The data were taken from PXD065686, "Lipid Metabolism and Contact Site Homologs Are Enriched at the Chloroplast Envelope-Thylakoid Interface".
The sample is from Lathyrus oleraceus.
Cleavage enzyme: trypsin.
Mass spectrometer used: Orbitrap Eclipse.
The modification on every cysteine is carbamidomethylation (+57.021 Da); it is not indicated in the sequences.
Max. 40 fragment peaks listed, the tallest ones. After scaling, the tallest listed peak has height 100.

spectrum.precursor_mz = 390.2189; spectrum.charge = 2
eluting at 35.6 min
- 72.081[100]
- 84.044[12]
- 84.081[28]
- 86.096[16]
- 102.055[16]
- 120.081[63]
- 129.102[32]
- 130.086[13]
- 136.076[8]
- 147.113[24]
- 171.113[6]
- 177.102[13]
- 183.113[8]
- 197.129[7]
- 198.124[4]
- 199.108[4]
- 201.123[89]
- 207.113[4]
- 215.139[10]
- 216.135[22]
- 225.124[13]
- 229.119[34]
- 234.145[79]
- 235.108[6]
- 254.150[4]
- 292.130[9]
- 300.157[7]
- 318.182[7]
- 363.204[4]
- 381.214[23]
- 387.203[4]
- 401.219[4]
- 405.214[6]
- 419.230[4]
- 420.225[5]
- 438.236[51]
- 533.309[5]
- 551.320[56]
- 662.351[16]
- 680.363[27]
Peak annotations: 72.081 = immonium V, 201.123 = a2+, 234.145 = y2+, 120.081 = immonium F, 551.320 = y5+, 438.236 = y4+, 229.119 = b2+, 129.102 = y1-H2O+, 84.081 = immonium K-NH3, 680.363 = y6+, 147.113 = y1+, 381.214 = y3+, 216.135 = y2-H2O+, 86.096 = immonium L/I, 102.055 = immonium E, 662.351 = y6-H2O+, 130.086 = y1-NH3+, 84.044 = immonium E-H2O, 292.130 = int. GFS, 318.182 = int. LGF, 300.157 = int. ELG, 405.214 = int. LGFS, 235.108 = int. FS, 171.113 = int. LG, 533.309 = y5-H2O+, 420.225 = y4-H2O+, 207.113 = int. FS-CO, 363.204 = y3-H2O+
Top candidate: VELGFSK
ID confidence: 99%
Mods: none; Elemental formula: C36H58N8O11; Theoretical neutral mass: 778.4225 Da; Precursor error: +1.0 ppm; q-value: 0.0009; Taxon: Pisum sativum; Measured neutral mass: 778.423 Da